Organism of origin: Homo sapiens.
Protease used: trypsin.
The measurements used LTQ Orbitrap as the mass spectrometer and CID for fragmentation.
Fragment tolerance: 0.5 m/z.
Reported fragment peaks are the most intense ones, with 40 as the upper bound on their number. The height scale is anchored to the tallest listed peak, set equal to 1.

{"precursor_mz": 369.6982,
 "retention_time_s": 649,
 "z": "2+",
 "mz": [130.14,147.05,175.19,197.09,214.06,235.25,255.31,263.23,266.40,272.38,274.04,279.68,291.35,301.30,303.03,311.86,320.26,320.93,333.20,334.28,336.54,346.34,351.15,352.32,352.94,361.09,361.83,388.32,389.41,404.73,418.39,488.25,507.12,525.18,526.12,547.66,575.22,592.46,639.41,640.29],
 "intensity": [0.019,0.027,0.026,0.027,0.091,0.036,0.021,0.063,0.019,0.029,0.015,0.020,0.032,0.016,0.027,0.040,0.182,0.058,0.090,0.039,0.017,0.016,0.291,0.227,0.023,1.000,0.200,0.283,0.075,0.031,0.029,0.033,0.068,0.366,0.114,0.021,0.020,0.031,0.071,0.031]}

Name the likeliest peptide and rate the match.
- VNHPGSK (confident, 99%)

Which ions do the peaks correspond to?
| m/z | ion |
|---|---|
| 147.05 | y1 |
| 197.09 | b2-NH3 |
| 214.06 | b2 |
| 263.23 | y5^2+ |
| 291.35 | y3 |
| 320.26 | y6^2+ |
| 333.20 | b3-H2O |
| 351.15 | b3 |
| 361.09 | precursor-H2O^2+ |
| 388.32 | y4 |
| 389.41 | y4 13C |
| 488.25 | b5-NH3 |
| 525.18 | y5 |
| 526.12 | y5 13C |
| 592.46 | b6 |
| 639.41 | y6 |
| 640.29 | y6 13C |

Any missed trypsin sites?
None were missed.